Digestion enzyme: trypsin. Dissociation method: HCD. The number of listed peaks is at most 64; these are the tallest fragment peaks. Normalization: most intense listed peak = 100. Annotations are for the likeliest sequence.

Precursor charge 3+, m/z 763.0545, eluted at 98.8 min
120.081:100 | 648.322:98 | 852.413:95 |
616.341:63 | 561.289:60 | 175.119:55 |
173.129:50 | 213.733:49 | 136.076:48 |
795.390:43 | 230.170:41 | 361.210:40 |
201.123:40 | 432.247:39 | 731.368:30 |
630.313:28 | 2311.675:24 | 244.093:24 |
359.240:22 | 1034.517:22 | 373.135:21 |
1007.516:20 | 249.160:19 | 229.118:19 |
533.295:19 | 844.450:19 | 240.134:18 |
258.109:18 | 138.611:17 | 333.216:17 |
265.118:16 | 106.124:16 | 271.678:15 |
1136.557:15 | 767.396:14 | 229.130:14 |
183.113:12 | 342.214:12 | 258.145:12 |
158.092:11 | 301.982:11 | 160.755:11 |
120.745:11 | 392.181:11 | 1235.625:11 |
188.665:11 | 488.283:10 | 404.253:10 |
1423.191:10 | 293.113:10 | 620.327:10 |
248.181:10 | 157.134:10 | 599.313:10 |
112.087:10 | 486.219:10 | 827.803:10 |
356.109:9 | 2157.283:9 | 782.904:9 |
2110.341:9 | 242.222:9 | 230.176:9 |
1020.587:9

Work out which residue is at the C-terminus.
Residue: arginine (R).

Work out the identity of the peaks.
mz,ion
175.119,y1
359.240,y3
488.283,y4
616.341,y5
731.368,y6
844.450,y7
1007.516,y8
1136.557,y9
1235.625,y10
361.210,b1
432.247,b2
561.289,b3
648.322,b4
795.390,b5
852.413,b6
158.092,y1-NH3
229.130,y2-NH3
342.214,y3-NH3
599.313,y5-NH3
630.313,b4-H2O
1034.517,b8-H2O
333.216,a1
404.253,a2
533.295,a3
620.327,a4
767.396,a5
173.129,VT-CO internal
183.113,VT-H2O internal
201.123,VT internal
229.118,VE internal
240.134,GVT-H2O internal
244.093,DQ internal
258.109,QE internal
258.145,GVT internal
265.118,EY-CO internal
293.113,EY internal
373.135,DQE internal
392.181,VEY internal
486.219,IDQE internal
112.087,R-NH3 immonium
120.081,F immonium
136.076,Y immonium
230.170,whole tag

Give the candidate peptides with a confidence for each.
  (tmt)-MAESFGVTVEYIDQELAR [confident]

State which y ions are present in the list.
y1, y3, y4, y5, y6, y7, y8, y9 and y10.

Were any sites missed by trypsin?
There are none.

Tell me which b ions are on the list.
b1, b2, b3, b4, b5 and b6.